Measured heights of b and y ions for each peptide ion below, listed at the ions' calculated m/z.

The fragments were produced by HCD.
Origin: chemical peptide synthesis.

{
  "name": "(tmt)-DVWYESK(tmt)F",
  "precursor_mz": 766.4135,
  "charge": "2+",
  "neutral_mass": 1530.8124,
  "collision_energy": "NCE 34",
  "productMz": [345.197,444.266,523.344,610.376,630.345,683.874,739.419,793.408,902.482,922.451,1009.483,1088.561,1187.630],
  "rel": [100,64,15,40,41,22,23,23,29,23,7,24,13],
  "annotation": ["b1","b2","y2","y3","b3","b7++","y4","b4","y5","b5","b6","y6","y7"]
}

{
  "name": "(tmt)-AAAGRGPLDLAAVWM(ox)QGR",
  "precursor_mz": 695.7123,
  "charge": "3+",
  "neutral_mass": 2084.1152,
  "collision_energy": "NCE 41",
  "productMz": [175.119,232.140,301.207,328.706,360.199,372.244,405.743,443.282,462.285,500.303,507.234,519.798,576.340,611.859,647.377,656.404,693.314,696.912,789.951,810.478,863.419,1038.589,1047.540,1222.711,1293.748,1392.816],
  "rel": [18,6,9,14,9,10,1,6,3,8,1,100,13,30,57,2,2,28,5,2,1,3,2,1,2,1],
  "annotation": ["y1","y2","b1","b5++","y3","b2","b7++","b3","b8++","b4","y4","b9++","b10++","b11++","b12++","b5","y5","b13++","b14++","b7","y7","b9","y9","b11","b12","b13"]
}

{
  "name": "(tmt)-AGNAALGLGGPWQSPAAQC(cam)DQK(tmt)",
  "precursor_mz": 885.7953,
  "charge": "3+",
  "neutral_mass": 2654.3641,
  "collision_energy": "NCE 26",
  "productMz": [301.207,376.276,454.229,504.334,543.309,573.792,614.346,617.308,619.361,681.338,727.430,779.392,784.451,822.904,851.414,897.536,907.451,954.557,978.488,1011.578,1049.525,1146.578,1233.609,1294.711,1361.668,1422.769,1509.801],
  "rel": [5,28,7,24,8,96,25,25,11,6,32,27,36,28,11,63,28,43,24,83,9,100,41,15,6,10,14],
  "annotation": ["b1","y1","y5++","y2","b4","y8++","b5","y9++","y3","y10++","b6","y4","b7","y12++","y13++","b8","y5","b9","y6","b10","y7","y8","y9","b12","y10","b13","b14"]
}

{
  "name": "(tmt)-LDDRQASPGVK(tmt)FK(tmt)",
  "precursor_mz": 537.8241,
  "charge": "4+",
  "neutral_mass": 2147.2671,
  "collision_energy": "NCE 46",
  "productMz": [343.254,365.208,376.276,378.586,429.238,440.805,458.281,464.756,490.339,508.272,518.850,523.344,525.996,564.338,567.376,573.308,585.309,602.681,610.892,634.843,646.411,710.440,729.409,880.602,928.505,1268.680],
  "rel": [34,33,45,2,9,15,100,4,10,7,23,46,15,21,50,50,7,2,15,3,8,12,11,5,2,2],
  "annotation": ["b1","b4++","y1","y6+++","b5++","y3++","b2","b6++","y4++","b7++","y5++","y2","y10+++","y11+++","y6++","b3","b9++","y12+++","y7++","b10++","y8++","y9++","b4","y3","b6","b10"]
}

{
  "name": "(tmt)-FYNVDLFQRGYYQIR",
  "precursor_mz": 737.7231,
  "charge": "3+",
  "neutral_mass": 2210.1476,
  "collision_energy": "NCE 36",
  "productMz": [175.119,288.203,377.239,416.262,478.259,540.302,542.288,579.325,615.823,654.345,672.365,706.880,729.878,735.391,742.388,753.413,799.410,816.922,836.434,868.440,898.454,917.965,962.483,981.524,1019.025,1128.593,1256.651],
  "rel": [34,4,14,10,1,11,1,5,3,21,100,4,3,5,4,9,25,13,5,67,12,13,23,12,9,5,3],
  "annotation": ["y1","y2","b1","y3","y7++","b2","y8++","y4","y9++","b3","y10++","b9++","y11++","b10++","y5","b4","y6","b11++","y13++","b5","b12++","y14++","b13++","b6","b14++","b7","b8"]
}

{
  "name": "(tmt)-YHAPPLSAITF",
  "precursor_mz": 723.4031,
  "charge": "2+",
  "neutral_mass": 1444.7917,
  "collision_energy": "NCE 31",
  "productMz": [166.086,267.134,393.234,398.221,454.763,498.279,530.292,533.798,590.340,601.330,640.864,698.382,845.477,908.519,995.551,1066.588,1179.672],
  "rel": [8,21,5,5,42,36,25,63,8,100,11,8,10,12,7,32,13],
  "annotation": ["y1","y2","b1","b5++","b6++","b7++","b2","b8++","b9++","b3","b10++","b4","y8","b6","b7","b8","b9"]
}

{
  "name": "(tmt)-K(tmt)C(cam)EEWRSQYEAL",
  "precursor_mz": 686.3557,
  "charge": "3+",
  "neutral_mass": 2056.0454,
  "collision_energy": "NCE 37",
  "productMz": [132.102,203.139,294.218,374.233,438.754,503.276,587.428,596.315,674.366,717.882,781.911,863.443,866.437,927.964,963.483,1005.544,1052.516,1181.559,1310.601,1470.632],
  "rel": [90,61,27,17,46,100,15,39,17,44,51,29,7,83,17,12,34,12,5,12],
  "annotation": ["y1","y2","b1++","b2++","b3++","b4++","b1","b5++","b6++","b7++","b8++","b9++","y7","b10++","b11++","b4","y8","y9","y10","y11"]
}

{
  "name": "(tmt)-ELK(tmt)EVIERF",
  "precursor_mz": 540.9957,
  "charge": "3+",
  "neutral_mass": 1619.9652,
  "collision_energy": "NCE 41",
  "productMz": [166.086,226.119,322.187,359.213,415.281,451.230,472.297,479.802,529.337,564.314,575.345,585.879,631.887,650.400,663.382,792.425,958.597],
  "rel": [8,3,25,25,20,3,10,100,77,10,7,35,17,45,15,10,5],
  "annotation": ["y1","y3++","y2","b1","b3++","y3","b2","b4++","b5++","y4","y7++","b6++","y8++","b7++","y5","y6","b4"]
}

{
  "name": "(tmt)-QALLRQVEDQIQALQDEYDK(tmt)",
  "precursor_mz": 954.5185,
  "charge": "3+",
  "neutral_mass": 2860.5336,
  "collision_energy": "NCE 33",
  "productMz": [358.229,376.276,406.271,429.266,470.301,491.303,513.751,519.835,542.350,584.356,641.869,654.366,655.434,705.899,762.441,783.409,811.535,826.470,861.989,898.436,918.531,939.594,982.560,1026.494,1038.662,1040.073,1104.595,1139.578,1160.603,1167.705,1186.126,1210.615,1217.145,1243.640,1252.663,1282.732,1338.674,1410.790,1451.758,1523.874,1579.817,1651.933,1722.970,1836.054],
  "rel": [12,66,6,7,3,21,1,3,9,10,100,25,6,56,31,33,3,67,47,36,16,2,8,26,3,14,6,18,1,4,1,18,1,6,5,15,9,8,3,7,7,4,3,2],
  "annotation": ["b1","y1","b5++","b2","b6++","y2","y6++","b7++","b3","b8++","b9++","y3","b4","b10++","b11++","y4","b5","b12++","b13++","y5","b14++","b6","b15++","y6","b7","b16++","b17++","y7","y17++","b8","b18++","y8","y18++","b19++","y19++","b9","y9","b10","y10","b11","y11","b12","b13","b14"]
}

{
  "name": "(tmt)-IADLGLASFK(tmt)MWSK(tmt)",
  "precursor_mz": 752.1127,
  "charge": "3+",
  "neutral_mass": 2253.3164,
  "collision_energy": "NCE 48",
  "productMz": [343.254,376.276,414.291,463.308,529.318,569.346,642.402,642.881,649.387,686.397,699.424,721.915,737.955,780.428,806.968,812.508,863.510,883.545,970.577,1284.754],
  "rel": [47,29,24,36,100,2,16,3,24,2,42,3,3,18,2,18,2,12,4,2],
  "annotation": ["b1","y1","b2","y2","b3","y5++","b4","y6++","y3","y7++","b5","y8++","b10++","y4","y10++","b6","y11++","b7","b8","y6"]
}

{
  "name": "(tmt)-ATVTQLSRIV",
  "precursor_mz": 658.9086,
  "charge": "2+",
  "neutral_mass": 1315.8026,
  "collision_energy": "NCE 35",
  "productMz": [118.086,231.170,301.207,387.271,402.255,458.285,474.303,501.323,543.827,587.388,600.369,602.371,715.446,730.430,816.494,843.514,930.546],
  "rel": [5,16,14,7,7,19,7,23,100,30,28,26,12,53,14,21,14],
  "annotation": ["y1","y2","b1","y3","b2","y8++","y4","b3","b8++","y5","b9++","b4","y6","b5","y7","b6","b7"]
}

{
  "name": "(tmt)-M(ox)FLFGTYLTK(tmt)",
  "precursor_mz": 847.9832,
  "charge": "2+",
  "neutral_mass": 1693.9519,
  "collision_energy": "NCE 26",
  "productMz": [376.276,377.206,477.323,524.274,590.407,637.358,753.471,784.427,841.448,854.518,911.540,942.496,1058.608,1105.559,1171.692,1218.643,1318.761],
  "rel": [68,79,60,36,44,80,46,67,32,22,98,25,100,22,40,24,48],
  "annotation": ["y1","b1","y2","b2","y3","b3","y4","b4","b5","y5","y6","b6","y7","b7","y8","b8","y9"]
}